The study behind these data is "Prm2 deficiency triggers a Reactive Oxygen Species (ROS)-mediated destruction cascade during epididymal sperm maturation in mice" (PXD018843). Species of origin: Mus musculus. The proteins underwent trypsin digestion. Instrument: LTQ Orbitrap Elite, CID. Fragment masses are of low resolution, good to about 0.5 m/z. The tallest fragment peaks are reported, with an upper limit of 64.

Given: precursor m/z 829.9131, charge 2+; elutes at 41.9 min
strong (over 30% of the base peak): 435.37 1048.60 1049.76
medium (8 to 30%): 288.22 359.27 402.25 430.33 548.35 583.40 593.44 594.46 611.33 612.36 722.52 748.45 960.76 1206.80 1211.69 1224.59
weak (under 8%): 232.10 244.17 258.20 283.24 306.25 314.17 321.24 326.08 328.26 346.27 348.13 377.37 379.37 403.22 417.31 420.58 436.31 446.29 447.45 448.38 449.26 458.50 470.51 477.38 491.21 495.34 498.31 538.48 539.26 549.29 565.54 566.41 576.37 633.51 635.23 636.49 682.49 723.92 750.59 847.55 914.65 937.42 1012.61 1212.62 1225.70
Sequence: GFTAAYPTQSSIPYR
Conf.: 0.99
PTMs: none; Formula: C76H111N19O23; Calculated mass: 1657.8100 Da; Error: +1.0 ppm; Share of listed intensity explained: 68%; Backbone bonds with an ion: 7 of 14; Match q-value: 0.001; From protein: O(6)-methylguanine-induced apoptosis 2 (Stpg1, Q9D2F5); Protein's organism: Mus musculus; Neutral mass: 1657.812 Da; Order not fixed by the main ion series: G1-T3, P7-Q9, P13-R15
Annotated peaks: {"288.22": "b3-18", "306.25": "b3", "321.24": "y2-17", "359.27": "b4-18", "377.37": "b4", "430.33": "b5-18", "435.37": "y3", "436.31": "y3 13C", "448.38": "b5", "548.35": "y4", "549.29": "y4 13C", "583.40": "a6", "593.44": "b6-18", "594.46": "b6-18 13C", "611.33": "b6", "612.36": "b6 13C", "722.52": "y6", "937.42": "b9", "1048.60": "y9", "1049.76": "y9 13C", "1211.69": "y10", "1212.62": "y10 13C", "1224.59": "b12", "1225.70": "b12 13C"}